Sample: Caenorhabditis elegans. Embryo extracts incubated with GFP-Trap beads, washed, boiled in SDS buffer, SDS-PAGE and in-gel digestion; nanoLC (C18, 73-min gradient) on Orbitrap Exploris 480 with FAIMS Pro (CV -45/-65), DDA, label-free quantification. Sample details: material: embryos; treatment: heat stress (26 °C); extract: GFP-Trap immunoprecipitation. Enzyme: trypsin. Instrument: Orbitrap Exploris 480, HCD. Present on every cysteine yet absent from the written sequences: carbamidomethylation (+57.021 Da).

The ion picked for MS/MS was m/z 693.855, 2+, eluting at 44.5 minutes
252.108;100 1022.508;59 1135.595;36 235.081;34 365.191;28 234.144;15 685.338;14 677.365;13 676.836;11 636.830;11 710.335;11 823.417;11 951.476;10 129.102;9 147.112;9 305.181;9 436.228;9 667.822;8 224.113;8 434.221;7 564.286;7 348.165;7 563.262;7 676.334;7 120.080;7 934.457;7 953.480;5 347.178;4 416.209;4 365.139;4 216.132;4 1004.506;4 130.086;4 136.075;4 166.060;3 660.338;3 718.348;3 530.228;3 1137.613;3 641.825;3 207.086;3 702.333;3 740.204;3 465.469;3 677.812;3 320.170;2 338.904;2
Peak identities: {"y(1)": 147.112, "y(2)": 234.144, "y(3)": 305.181, "y(4)": 434.221, "y(5)": 563.262, "y(6)": 710.335, "y(7)": 823.417, "y(8)": 951.476, "y(9)": 1022.508, "y(10)": 1135.595, "y(11)²⁺": 636.830, "b(2)": 252.108, "b(3)": 365.191, "b(4)": 436.228, "b(5)": 564.286, "b(6)": 677.365, "b(8)": 953.480, "y(1)-H2O": 129.102, "y(1)-NH3": 130.086, "y(2)-H2O": 216.132, "y(4)-H2O": 416.209, "y(9)-H2O": 1004.506, "b(2)-NH3": 235.081, "b(3)-H2O": 347.178, "b(3)-NH3": 348.165, "b(6)-NH3": 660.338, "a(2)": 224.113, "prec-NH3²⁺": 685.338, "Imm-F": 120.080}
Best hit: NHIAQLFEEASK
Confidence: 0.99
Mods: none
Chemical formula: C61H95N17O20
Calculated mass: 1385.6939 Da
Backbone bonds with an ion: 11 of 11
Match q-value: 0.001
Protein: Guanyl-specific ribonuclease pgl-1 (pgl-1, Q9TZQ3)
Location: 237-248